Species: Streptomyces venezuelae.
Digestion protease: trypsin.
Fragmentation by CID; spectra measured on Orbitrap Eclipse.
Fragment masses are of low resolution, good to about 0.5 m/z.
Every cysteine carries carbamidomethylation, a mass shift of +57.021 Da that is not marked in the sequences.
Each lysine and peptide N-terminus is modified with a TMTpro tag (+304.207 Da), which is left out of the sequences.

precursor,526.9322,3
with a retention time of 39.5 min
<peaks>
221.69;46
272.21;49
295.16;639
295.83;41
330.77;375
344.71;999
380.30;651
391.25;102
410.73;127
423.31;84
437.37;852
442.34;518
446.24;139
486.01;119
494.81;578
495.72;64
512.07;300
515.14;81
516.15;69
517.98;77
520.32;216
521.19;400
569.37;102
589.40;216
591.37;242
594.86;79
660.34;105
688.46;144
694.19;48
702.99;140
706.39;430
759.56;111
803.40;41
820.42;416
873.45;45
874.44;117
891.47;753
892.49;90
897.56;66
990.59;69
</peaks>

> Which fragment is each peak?
* 391.25 = y3 +TDR
* 520.32 = y4 +E
* 591.37 = y5 +A
* 706.39 = y6 +D
* 820.42 = y7 +N
* 410.73 = y7++
* 891.47 = y8 +A
* 446.24 = y8++
* 990.59 = y9 +V
* 569.37 = y10++ +F
* 442.34 = b1 +H
* 221.69 = b1++
* 589.40 = b2 +F
* 295.16 = b2++
* 688.46 = b3 +V
* 759.56 = b4 +A
* 380.30 = b4++
* 437.37 = b5++ +N
* 494.81 = b6++ +D
* 594.86 = b8++ +AE
* 702.99 = b10++ +TD
* 272.21 = y2-H2O
* 803.40 = y7-NH3
* 874.44 = y8-NH3
* 486.01 = b6-H2O++
* 344.71 = b3++ or y6-H2O++
* 521.19 = p-H2O+++
* 892.49 = y8 13C

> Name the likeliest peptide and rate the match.
HFVANDAETDR, 0.99